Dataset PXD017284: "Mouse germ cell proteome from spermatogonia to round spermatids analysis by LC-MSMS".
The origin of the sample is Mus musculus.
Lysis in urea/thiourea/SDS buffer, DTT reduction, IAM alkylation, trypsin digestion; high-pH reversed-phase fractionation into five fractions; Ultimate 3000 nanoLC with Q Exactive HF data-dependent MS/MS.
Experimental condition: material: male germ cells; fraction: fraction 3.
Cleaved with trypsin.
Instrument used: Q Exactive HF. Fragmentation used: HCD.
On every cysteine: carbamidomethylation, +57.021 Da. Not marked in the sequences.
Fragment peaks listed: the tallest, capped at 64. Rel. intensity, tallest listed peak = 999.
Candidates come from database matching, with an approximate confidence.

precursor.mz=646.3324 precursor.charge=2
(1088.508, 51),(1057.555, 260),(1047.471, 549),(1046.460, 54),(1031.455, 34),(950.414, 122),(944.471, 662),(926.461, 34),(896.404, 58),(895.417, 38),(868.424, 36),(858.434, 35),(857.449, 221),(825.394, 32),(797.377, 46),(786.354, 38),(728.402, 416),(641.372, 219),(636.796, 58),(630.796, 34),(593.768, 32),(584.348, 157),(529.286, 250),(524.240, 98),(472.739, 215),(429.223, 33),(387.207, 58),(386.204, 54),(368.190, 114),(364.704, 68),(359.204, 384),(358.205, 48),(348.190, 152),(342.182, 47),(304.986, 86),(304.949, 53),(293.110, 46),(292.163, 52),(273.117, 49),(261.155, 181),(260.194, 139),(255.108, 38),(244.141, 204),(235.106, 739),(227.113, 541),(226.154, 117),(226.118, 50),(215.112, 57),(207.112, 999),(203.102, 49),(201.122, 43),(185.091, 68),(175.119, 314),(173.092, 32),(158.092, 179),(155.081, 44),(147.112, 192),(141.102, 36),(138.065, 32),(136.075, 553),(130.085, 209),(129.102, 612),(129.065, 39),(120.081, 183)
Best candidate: SFLSESGPKPSR (99%)
Modified residues: none
Formula: C56H90N16O19
Monoisotopic mass: 1290.6568 Da
Error: -5.1 ppm
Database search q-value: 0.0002
Taxon: Mus musculus
Precursor neutral mass: 1290.650 Da
Peak annotations:
(1088.508, 51) "unassigned",(1057.555, 260) "y10",(1047.471, 549) "unassigned",(1046.460, 54) "unassigned",(1031.455, 34) "unassigned",(950.414, 122) "unassigned",(944.471, 662) "y9",(926.461, 34) "y9-H2O",(896.404, 58) "unassigned",(895.417, 38) "unassigned",(868.424, 36) "unassigned",(858.434, 35) "unassigned",(857.449, 221) "y8",(825.394, 32) "unassigned",(797.377, 46) "unassigned",(786.354, 38) "unassigned",(728.402, 416) "y7",(641.372, 219) "y6",(636.796, 58) "unassigned",(630.796, 34) "unassigned",(593.768, 32) "unassigned",(584.348, 157) "y5",(529.286, 250) "y10++",(524.240, 98) "unassigned",(472.739, 215) "y9++",(429.223, 33) "y8++",(387.207, 58) "unassigned",(386.204, 54) "unassigned",(368.190, 114) "unassigned",(364.704, 68) "y7++",(359.204, 384) "y3",(358.205, 48) "unassigned",(348.190, 152) "b3",(342.182, 47) "y3-NH3",(304.986, 86) "unassigned",(304.949, 53) "unassigned",(293.110, 46) "unassigned",(292.163, 52) "unassigned",(273.117, 49) "unassigned",(261.155, 181) "unassigned",(260.194, 139) "unassigned",(255.108, 38) "unassigned",(244.141, 204) "y2-H2O",(235.106, 739) "b2",(227.113, 541) "unassigned",(226.154, 117) "int. PK",(226.118, 50) "unassigned",(215.112, 57) "unassigned",(207.112, 999) "a2",(203.102, 49) "unassigned",(201.122, 43) "int. LS",(185.091, 68) "int. PS",(175.119, 314) "y1",(173.092, 32) "unassigned",(158.092, 179) "y1-NH3",(155.081, 44) "int. GP",(147.112, 192) "unassigned",(141.102, 36) "unassigned",(138.065, 32) "unassigned",(136.075, 553) "unassigned",(130.085, 209) "unassigned",(129.102, 612) "unassigned",(129.065, 39) "unassigned",(120.081, 183) "imm(F)"